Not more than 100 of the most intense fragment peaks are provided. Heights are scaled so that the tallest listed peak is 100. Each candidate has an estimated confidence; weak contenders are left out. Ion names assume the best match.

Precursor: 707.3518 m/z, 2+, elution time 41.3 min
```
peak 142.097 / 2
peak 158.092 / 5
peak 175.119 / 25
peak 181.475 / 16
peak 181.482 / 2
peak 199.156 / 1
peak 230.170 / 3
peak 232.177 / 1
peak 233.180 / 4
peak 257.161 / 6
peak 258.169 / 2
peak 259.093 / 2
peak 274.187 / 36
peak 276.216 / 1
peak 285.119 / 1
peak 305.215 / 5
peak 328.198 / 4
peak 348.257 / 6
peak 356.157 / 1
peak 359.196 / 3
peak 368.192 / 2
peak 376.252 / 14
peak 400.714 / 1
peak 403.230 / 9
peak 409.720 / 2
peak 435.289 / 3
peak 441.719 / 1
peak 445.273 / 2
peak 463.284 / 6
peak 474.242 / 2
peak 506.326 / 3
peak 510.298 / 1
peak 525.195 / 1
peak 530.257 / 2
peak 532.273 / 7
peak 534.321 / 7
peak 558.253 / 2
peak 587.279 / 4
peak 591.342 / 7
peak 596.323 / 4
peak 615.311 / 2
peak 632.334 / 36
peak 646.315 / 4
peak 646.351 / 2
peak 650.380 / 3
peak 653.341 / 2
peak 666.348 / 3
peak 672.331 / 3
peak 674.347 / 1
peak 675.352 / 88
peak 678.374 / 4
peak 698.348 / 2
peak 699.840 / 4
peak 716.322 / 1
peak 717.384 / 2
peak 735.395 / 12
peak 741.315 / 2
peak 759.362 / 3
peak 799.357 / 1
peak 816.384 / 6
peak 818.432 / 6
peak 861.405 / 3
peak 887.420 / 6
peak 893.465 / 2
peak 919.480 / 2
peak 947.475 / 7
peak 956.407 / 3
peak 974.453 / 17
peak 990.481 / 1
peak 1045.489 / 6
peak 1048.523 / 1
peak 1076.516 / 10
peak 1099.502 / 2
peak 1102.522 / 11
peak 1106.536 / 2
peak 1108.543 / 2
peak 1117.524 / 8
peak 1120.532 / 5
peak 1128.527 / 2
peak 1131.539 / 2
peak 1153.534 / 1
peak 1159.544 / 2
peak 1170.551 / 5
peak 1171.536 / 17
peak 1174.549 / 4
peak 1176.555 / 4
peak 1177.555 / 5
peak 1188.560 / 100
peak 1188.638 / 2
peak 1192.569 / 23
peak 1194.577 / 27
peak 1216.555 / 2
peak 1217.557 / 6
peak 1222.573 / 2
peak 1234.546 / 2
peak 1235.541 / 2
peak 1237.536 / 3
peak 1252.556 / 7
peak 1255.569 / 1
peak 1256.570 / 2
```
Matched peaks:
* 158.092 = y1-NH3+
* 175.119 = y1+
* 257.161 = y2-NH3+
* 274.187 = y2+
* 305.215 = whole tag
* 348.257 = a1+
* 376.252 = b1+
* 403.230 = y3+
* 435.289 = a2+
* 445.273 = b2-H2O+
* 463.284 = b2+
* 506.326 = a3+
* 532.273 = y4+
* 534.321 = b3+
* 591.342 = b4+
* 615.311 = y5-CH4SO+
* 650.380 = a5+
* 672.331 = y6-CH4SO+
* 675.352 = parent-CH4SO++
* 678.374 = b5+
* 698.348 = parent-H2O++
* 717.384 = b6-H2O+
* 735.395 = b6+
* 759.362 = y7-CH4SO+
* 816.384 = y8-CH4SO+
* 818.432 = b7-CH4SO+
* 887.420 = y9-CH4SO+
* 947.475 = b8-CH4SO+
* 974.453 = y10-CH4SO+
* 1076.516 = b9-CH4SO+
Sequences that fit:
1. (tmtpro)-ASAGSGM(ox)EEVR: almost certain
Elemental formula: C50[13C]7H97N15[15N]2O22S | Matched intensity: 44% | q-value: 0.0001 | Observed mass: 1412.689 Da

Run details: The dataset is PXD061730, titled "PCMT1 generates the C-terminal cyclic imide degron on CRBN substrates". The study's record names Homo sapiens and Mus musculus. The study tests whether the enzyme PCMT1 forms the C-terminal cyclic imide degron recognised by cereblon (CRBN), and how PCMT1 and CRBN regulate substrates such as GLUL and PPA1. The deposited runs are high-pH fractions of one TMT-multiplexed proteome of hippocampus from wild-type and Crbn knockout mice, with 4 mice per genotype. Recorded for this sample: run type: fraction series; material: hippocampus; tmt channels: wild type and Crbn knockout mice (4 each); fraction: 7. Peptides were produced with trypsin as the protease. How were the spectra acquired? On Orbitrap Eclipse, using HCD.